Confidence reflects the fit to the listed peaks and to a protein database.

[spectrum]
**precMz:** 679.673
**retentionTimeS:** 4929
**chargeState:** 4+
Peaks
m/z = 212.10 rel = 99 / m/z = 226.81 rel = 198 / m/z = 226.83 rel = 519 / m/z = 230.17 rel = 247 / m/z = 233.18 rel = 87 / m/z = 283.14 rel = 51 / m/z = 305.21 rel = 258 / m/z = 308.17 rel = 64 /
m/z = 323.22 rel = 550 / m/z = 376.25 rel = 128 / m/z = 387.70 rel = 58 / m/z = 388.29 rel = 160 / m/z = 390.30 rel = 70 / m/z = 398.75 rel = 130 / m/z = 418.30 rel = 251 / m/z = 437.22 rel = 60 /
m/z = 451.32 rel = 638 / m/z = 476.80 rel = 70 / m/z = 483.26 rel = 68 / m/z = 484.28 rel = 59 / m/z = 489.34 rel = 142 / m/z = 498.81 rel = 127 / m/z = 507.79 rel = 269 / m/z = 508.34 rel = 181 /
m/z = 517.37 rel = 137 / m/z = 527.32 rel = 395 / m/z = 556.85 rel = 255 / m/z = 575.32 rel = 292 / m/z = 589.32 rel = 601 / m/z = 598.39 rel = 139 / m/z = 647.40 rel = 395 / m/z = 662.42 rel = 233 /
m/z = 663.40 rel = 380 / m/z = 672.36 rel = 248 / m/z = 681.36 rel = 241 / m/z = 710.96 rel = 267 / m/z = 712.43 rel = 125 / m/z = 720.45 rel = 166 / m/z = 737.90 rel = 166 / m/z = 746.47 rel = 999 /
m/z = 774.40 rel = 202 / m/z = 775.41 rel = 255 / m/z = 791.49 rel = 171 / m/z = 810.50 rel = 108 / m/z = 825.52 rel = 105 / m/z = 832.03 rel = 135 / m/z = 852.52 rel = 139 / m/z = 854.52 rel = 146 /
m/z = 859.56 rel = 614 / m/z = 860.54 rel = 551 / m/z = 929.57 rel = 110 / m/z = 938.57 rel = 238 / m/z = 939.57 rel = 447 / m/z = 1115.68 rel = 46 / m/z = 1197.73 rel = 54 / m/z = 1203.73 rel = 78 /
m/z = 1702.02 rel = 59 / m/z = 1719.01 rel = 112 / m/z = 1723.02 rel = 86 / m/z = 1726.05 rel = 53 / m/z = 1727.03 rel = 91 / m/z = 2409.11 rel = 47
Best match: [+304.2071]-AISAVIHGLEGPIK[+304.2071]VNGK[+304.2071]
Confidence: high, 99%
Modifications: a TMTpro tag on the N-terminus, a TMTpro tag on K14 and a TMTpro tag on K18; Theoretical neutral mass: 2714.6629 Da; Backbone bonds with an ion: 10 of 17; Species: Bdellovibrio bacteriovorus; Residues whose order the peaks leave open: S3-A4, L9-E10, G11-N16
Annotated peaks: y1+ = 451.32, y2+ = 508.34, y8++ = 710.96, y10++ = 832.03, y11++ = 860.54, b1+ = 376.25, b2+ = 489.34, b4+ = 647.40, b5+ = 746.47, b6+ = 859.56, b7++ = 498.81, b8++ = 527.32, internal IHG = 308.17, internal HGLE = 437.22, whole tag = 305.21

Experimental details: Species sampled: Bdellovibrio bacteriovorus HD100. The sample: strain: HD100 and K-12 MG1655; material: cell pellet; genotype: wild type; medium: Ca/HEPES buffer. The protease used was trypsin. Measurements were performed with Orbitrap Fusion Lumos as the instrument.